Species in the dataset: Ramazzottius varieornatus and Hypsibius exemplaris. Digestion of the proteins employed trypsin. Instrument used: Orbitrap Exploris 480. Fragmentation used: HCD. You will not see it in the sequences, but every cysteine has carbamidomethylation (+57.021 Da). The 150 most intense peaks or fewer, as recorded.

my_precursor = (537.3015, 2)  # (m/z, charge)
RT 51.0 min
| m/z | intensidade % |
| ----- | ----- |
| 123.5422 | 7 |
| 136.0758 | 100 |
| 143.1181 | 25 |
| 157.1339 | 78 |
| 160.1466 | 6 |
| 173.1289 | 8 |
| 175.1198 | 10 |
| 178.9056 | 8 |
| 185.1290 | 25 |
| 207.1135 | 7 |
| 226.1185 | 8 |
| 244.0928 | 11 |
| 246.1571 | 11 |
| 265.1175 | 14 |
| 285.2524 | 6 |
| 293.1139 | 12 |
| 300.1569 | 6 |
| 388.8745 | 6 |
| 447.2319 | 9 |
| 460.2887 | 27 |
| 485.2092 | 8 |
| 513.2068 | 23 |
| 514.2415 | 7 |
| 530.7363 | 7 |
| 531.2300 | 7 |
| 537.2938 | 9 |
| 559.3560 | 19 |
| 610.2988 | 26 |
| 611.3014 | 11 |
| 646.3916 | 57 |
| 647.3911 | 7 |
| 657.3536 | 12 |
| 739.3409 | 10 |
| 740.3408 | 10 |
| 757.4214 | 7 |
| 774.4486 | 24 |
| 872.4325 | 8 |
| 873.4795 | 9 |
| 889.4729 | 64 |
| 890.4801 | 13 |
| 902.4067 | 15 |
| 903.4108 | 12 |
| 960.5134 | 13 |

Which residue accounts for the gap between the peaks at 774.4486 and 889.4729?
The interval measures 115.0243 and matches aspartate (D), residue mass 115.0269.

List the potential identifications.
ALDQSVTIAR, probability 0.99

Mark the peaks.
a2 = 157.1339; y1 = 175.1198; b2 = 185.1290; internal DQ = 244.0928; y2 = 246.1571; b3 = 300.1569; y4 = 460.2887; y5 = 559.3560; y6 = 646.3916; y6 iso1 = 647.3911; y7-NH3 = 757.4214; y7 = 774.4486; y8 = 889.4729; y8 iso1 = 890.4801

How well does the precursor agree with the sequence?
m/z (calc) = 537.3011; error = +0.7 ppm.

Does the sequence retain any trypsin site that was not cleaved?
It has none.

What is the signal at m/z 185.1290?
mz=185.1290; ion=b2; description=the first 2 residues (AL), charge 1+

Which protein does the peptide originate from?
glutathione transferase (BV898_12584, A0A1W0WDE4, Hypsibius exemplaris), residues 61 to 70.